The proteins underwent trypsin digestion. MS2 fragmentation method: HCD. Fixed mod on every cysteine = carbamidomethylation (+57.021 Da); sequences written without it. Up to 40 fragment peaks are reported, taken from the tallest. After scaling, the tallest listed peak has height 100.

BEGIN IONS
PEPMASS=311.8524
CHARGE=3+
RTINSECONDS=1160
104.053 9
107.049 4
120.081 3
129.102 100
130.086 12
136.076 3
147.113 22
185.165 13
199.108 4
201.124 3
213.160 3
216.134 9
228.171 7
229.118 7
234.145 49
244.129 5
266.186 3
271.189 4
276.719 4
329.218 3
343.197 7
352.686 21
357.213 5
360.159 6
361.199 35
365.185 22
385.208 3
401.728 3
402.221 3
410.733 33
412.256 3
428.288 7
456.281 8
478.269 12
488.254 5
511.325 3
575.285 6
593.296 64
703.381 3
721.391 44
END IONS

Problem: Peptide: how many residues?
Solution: The peptide is 8 residues long.

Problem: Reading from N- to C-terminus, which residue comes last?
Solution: Lysine, K.

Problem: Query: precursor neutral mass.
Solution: The expression (m/z − 1.00728) × 3 evaluates to 932.535 Da.

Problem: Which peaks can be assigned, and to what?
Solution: 147.113 [y1]; 234.145 [y2]; 365.185 [y3]; 478.269 [y4]; 593.296 [y5]; 721.391 [y6]; 361.199 [y6^2]; 410.733 [y7^2]; 213.160 [b2]; 456.281 [b4]; 129.102 [y1-18]; 130.086 [y1-17]; 216.134 [y2-18]; 575.285 [y5-18]; 703.381 [y6-18]; 352.686 [y6-17^2]; 401.728 [y7-18^2]; 402.221 [y7-17^2]; 185.165 [a2]; 428.288 [a4]; 201.124 [int DL-28]; 228.171 [int VK]; 229.118 [int DL]; 244.129 [int KD]; 343.197 [int VKD]; 357.213 [int KDL]; 360.159 [int DLM]; 488.254 [int KDLM]; 104.053 [M immonium]

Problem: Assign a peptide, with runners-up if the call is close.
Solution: IVKDLMSK
Estimated confidence: 99%
Competing matches: none found

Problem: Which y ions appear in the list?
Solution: y1, y2, y3, y4, y5, y6 and y7.

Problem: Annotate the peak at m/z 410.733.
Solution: The ion observed at m/z 410.733 is y7^2. It represents the last 7 residues (VKDLMSK), charge 2+.